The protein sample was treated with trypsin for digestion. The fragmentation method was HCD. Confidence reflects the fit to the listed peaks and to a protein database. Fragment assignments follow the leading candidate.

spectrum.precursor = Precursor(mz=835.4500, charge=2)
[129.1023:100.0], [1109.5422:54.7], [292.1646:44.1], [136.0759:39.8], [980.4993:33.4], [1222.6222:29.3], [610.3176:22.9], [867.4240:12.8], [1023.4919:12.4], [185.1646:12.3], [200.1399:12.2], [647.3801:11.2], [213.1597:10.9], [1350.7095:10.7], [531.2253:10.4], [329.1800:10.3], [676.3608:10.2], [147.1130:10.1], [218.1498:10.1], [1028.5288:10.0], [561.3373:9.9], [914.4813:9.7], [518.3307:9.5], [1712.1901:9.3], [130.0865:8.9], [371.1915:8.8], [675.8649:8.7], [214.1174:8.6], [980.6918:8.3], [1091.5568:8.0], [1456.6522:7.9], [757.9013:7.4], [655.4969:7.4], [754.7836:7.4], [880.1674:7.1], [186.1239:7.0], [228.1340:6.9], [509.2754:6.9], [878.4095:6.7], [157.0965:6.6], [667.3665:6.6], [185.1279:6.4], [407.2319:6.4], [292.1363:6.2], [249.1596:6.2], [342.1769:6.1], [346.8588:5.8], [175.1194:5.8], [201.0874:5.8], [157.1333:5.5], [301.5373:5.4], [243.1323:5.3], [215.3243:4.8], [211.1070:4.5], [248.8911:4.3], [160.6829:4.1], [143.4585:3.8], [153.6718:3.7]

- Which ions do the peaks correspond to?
  - a1, 129.1023
- y1-17, 130.0865
- imm(Y), 136.0759
- y1, 147.1130
- b1, 157.0965
- y2-18, 200.1399
- y2, 218.1498
- int(LE), 243.1323
- a2, 292.1646
- y3-17, 329.1800
- int(LEQ), 371.1915
- y4, 509.2754
- b4, 561.3373
- y5, 610.3176
- y11^2+, 675.8649
- y11^2+ iso1, 676.3608
- y7, 867.4240
- b7-18, 914.4813
- y8, 980.4993
- y9, 1109.5422
- y10, 1222.6222
- y11, 1350.7095

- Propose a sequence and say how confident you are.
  {"[Carbamyl]-LYKLELEQTYQAK": "highly likely, 90%"}

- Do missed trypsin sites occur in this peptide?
  Missed cleavages: 1; C-terminal to K3.

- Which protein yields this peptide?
  Lamin-B2 (LMNB2, Q03252), residues 273 to 285.